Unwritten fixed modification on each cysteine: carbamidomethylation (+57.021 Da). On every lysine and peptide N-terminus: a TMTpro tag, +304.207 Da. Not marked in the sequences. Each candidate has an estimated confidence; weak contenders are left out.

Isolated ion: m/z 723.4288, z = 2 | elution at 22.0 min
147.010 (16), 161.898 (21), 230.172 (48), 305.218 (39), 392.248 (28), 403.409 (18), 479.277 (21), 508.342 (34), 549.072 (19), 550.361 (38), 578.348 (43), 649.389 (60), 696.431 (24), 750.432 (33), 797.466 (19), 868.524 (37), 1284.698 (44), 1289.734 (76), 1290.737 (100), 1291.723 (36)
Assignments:
- 392.248: b1
- 479.277: b2
- 508.342: y2
- 550.361: a3
- 578.348: b3
- 649.389: b4
- 696.431: y4
- 750.432: b5
- 797.466: y5
Possible identities:
#1 SSVATTSGK, probability 99%
Modified residues: only the fixed ones
Chemical formula: C49[13C]14H110N12[15N]4O21
Precursor error: +3.3 ppm
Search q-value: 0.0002

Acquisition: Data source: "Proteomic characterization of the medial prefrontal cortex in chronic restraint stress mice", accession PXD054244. The sample was prepared from Mus musculus. The sample: material: medial prefrontal cortex. The digest was prepared with trypsin. Instrument for these spectra: Orbitrap Fusion Lumos.